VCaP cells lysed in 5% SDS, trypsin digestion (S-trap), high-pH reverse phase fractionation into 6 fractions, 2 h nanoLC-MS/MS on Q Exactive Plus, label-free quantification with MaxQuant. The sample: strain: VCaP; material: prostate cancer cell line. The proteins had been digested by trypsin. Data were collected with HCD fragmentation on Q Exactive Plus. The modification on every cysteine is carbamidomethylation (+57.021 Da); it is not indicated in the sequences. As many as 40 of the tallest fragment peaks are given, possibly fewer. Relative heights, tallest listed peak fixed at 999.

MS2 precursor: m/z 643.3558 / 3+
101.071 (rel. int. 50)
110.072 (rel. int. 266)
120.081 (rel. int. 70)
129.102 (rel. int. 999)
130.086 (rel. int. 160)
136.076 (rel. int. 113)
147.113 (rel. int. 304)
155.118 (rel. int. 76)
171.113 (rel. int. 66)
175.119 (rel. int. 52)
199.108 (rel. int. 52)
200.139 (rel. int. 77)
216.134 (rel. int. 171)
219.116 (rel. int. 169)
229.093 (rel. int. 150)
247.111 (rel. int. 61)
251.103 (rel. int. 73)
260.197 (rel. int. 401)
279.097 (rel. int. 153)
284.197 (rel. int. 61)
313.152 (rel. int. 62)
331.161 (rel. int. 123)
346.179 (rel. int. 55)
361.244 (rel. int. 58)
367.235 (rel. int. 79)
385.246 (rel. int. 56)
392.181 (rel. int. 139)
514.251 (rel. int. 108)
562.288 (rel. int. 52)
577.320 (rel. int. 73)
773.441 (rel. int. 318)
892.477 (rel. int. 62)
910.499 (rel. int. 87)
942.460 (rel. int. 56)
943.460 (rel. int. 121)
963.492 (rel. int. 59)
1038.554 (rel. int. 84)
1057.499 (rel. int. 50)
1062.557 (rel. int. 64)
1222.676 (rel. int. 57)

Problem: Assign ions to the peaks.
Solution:
ion	m/z
y1-H2O	129.102
y2	260.197
y7	773.441
y1	147.113
imm H	110.072
b2	216.134
y1-NH3	130.086
internal-DY	279.097
internal-DYI	392.181
b3	331.161
imm Y	136.076
internal-PVTTD	514.251
y8	910.499
y9	1038.554
internal-DY-CO	251.103
y5	577.320
internal-VA	171.113
b3-H2O	313.152
internal-IVA	284.197
y11	1222.676
b2-NH3	199.108
imm Q	101.071

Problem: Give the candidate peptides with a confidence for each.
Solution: SKDYIVALQHPVTTDIK (confidence 0.99)

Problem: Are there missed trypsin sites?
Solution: 1 altogether: after K2.

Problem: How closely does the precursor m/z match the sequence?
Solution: m/z (calc) = 643.3544; error = +2.1 ppm.

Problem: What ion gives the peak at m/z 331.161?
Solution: m/z 331.161 is labelled b3, which refers to the first 3 residues (SKD), charge 1+.

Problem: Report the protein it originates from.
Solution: Bifunctional UDP-N-acetylglucosamine 2-epimerase/N-acetylmannosamine kinase (GNE, Q9Y223), residues 211 to 227.